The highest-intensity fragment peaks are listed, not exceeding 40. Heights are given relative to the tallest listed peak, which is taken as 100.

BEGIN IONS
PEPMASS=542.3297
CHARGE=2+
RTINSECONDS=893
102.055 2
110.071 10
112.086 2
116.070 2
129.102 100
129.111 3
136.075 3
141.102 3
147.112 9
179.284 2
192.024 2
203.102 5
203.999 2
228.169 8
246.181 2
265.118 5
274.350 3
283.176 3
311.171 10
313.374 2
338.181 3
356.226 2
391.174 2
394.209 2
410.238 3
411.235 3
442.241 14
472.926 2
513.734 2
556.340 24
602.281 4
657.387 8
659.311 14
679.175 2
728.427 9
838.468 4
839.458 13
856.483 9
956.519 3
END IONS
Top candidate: VKQATPGGVVK 0.99
Molecular formula: C48H86N14O14; Share of listed intensity explained: 66%; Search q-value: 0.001; Organism: Bacillus subtilis; Neutral mass: 1082.645 Da; Cleavage: one end was not made by the enzyme
Peak annotations: 129.10 = y1-H2O, 147.11 = y1, 228.17 = b2, 246.18 = y2, 311.17 = internal PGGV, 356.23 = b3, 410.24 = b4-NH3, 556.34 = y6, 657.39 = y7, 728.43 = y8, 838.47 = b9, 839.46 = y9-NH3, 856.48 = y9

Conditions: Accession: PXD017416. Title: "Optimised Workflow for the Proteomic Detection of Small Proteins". The origin of the sample is Bacillus subtilis subsp. subtilis str. 168. Recorded for this sample: strain: 168 trp+; material: cells (intracellular proteins); extract: Lys-C digest; method: Q Exactive, HCD. The method of fragmentation was HCD.